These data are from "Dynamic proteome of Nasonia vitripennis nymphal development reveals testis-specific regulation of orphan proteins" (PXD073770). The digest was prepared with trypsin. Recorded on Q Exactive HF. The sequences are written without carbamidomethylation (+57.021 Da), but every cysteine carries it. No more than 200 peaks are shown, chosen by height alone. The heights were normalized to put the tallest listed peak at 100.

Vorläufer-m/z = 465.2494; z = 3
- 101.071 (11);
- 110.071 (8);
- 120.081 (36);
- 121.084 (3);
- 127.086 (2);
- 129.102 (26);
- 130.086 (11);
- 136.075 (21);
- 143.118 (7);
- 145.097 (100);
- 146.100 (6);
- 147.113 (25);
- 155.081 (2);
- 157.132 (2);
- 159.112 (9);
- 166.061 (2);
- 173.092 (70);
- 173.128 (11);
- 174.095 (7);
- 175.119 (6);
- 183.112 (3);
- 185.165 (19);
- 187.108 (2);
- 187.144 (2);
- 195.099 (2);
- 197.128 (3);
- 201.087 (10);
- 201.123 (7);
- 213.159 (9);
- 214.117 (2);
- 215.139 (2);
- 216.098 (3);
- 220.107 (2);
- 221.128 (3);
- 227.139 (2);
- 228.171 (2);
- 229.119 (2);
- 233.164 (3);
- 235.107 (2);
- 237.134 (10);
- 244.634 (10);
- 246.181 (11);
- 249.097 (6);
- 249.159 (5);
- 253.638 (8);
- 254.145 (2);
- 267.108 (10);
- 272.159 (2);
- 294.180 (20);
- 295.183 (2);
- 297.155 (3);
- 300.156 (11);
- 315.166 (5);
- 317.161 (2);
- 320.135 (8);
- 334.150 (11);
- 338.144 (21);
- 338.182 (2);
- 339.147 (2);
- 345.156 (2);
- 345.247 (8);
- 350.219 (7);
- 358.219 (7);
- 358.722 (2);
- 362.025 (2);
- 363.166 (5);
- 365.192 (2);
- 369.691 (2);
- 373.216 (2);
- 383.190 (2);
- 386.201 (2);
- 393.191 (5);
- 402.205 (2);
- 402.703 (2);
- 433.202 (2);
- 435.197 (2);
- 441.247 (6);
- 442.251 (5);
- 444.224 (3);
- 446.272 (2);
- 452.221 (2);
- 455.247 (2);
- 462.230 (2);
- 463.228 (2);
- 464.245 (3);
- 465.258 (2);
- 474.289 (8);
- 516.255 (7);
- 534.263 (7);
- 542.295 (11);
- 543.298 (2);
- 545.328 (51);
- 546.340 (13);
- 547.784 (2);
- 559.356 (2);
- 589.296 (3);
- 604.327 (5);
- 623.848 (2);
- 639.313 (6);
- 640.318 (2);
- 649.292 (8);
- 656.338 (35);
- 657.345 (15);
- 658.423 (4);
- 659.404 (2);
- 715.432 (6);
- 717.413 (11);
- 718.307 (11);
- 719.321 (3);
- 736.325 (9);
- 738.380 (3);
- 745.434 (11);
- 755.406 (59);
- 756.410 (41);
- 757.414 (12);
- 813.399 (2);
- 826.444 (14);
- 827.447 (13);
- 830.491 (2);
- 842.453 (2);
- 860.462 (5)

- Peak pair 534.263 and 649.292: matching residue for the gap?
  Observed difference: 115.029. Matching residue: aspartate (D). Residue mass: 115.027.

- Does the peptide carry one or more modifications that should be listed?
  No, none.

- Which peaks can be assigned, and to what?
  147.113,y1+ +K
246.181,y2+ +V
345.247,y3+ +V
173.128,y3++
474.289,y4+ +E
545.328,y5+ +A
658.423,y6+ +L
745.434,y7+ +S
860.462,y8+ +D
267.108,b2+ +EH
338.144,b3+ +A
435.197,b4+ +P
534.263,b5+ +V
649.292,b6+ +D
736.325,b7+ +S
129.102,y1-H2O+
130.086,y1-NH3+
228.171,y2-H2O+
842.453,y8-H2O+
623.848,y12-H2O++
249.097,b2-H2O+
320.135,b3-H2O+
516.255,b5-H2O+
718.307,b7-H2O+
300.156,int(AEV)
383.190,int(APVD)
110.071,imm. H
339.147,b3+ 13C

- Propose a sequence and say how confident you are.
  EHAPVDSLAEVVK
Confidence: 99%
Probable second peptide in the scan: TAVNTFFK, 2+, precursor 464.25. Ions: b2+ 173.092, b3+ 272.159, y2+ 294.180, b4+ 386.201, y3+ 441.247, y4+ 542.295, y5+ 656.338, y6+ 755.406, y7+ 826.444